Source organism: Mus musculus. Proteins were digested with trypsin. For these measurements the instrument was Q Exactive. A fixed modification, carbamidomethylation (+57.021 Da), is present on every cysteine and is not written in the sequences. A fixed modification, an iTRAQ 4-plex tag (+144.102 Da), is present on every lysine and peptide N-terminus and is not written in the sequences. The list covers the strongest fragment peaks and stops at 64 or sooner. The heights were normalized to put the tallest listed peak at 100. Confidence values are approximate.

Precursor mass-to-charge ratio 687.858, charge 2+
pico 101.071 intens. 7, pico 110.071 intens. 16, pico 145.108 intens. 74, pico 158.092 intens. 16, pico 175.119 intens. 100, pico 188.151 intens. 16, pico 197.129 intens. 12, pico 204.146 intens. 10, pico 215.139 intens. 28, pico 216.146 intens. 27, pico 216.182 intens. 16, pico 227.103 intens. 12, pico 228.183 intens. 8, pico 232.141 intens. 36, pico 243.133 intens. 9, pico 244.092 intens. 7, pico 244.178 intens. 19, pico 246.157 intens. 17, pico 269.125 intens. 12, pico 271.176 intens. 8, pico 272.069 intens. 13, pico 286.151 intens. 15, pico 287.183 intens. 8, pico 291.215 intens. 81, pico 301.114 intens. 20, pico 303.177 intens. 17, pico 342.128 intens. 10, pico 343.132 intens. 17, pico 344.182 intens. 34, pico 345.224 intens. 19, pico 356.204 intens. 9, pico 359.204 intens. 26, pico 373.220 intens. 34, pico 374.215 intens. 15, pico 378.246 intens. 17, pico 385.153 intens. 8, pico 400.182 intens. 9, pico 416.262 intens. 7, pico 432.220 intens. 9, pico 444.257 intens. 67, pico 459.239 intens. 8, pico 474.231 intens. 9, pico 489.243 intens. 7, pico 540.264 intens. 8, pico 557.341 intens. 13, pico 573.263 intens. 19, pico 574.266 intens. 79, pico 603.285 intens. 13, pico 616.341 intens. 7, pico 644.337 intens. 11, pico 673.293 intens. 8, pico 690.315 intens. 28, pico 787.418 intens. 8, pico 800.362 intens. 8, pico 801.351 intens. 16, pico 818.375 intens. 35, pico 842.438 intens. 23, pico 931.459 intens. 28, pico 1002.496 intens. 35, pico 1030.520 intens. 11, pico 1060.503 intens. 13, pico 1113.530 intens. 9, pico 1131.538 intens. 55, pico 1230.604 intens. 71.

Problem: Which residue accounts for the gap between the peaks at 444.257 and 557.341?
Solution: They sit 113.084 apart, and that matches leucine or isoleucine (L/I) (residue mass 113.084).

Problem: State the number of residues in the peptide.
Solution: It contains 12 residues.

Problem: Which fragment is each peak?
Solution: 175.12 [y1], 145.11 [whole tag], 444.26 [b3], 1131.54 [y11], 818.38 [y8], 1002.50 [y10], 373.22 [b2], 931.46 [y9], 690.32 [y7], 345.22 [a2], 244.18 [b1], 158.09 [y1-NH3], 216.18 [a1], 801.35 [y8-NH3], 286.15 [y2-H2O], 557.34 [b4], 603.29 [y6], 432.22 [y3], 1113.53 [y11-H2O], 673.29 [y7-NH3], 800.36 [y8-H2O], 101.07 [Imm-Q], 416.26 [a3], 489.24 [y4]

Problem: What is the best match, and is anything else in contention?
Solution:
  VEALQSGGGQER (prob. 0.98)

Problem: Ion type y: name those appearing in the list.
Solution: y1, y3, y4, y6, y7, y8, y9, y10 and y11.

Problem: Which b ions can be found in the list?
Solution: b1, b2, b3 and b4.